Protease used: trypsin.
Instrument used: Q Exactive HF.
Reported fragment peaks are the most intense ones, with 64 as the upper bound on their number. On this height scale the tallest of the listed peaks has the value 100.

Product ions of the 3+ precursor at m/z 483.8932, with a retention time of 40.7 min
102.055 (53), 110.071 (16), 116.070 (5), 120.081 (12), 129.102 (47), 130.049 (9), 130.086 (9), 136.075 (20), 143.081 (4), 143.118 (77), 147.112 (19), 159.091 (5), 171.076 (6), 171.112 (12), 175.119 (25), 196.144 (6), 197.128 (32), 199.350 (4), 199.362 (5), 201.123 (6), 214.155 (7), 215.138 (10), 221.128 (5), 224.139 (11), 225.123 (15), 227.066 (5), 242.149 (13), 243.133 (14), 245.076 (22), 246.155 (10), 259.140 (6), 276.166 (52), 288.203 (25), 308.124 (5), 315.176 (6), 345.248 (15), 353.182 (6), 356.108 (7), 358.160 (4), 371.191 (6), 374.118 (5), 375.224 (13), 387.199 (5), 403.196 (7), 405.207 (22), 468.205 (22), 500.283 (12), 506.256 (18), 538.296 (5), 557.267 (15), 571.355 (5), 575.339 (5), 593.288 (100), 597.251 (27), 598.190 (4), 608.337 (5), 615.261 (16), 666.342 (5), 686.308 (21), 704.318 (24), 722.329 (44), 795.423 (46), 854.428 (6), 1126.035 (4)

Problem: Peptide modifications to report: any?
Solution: Modifications to report: none.

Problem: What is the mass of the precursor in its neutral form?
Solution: It is 1448.658 Da, since (m/z − 1.00728) × 3 gives that value.

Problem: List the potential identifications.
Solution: QLEDELESTETR (99%)

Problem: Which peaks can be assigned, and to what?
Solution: 175.119 y1, 276.166 y2, 405.207 y3, 506.256 y4, 593.288 y5, 722.329 y6, 242.149 b2, 371.191 b3, 615.261 b5, 259.140 y2-NH3, 387.199 y3-H2O, 704.318 y6-H2O, 224.139 b2-H2O, 225.123 b2-NH3, 353.182 b3-H2O, 468.205 b4-H2O, 597.251 b5-H2O, 214.155 a2, 356.108 internal EDE-H2O, 358.160 internal LED, 374.118 internal EDE, 102.055 imm E

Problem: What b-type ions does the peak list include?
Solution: b2, b3 and b5.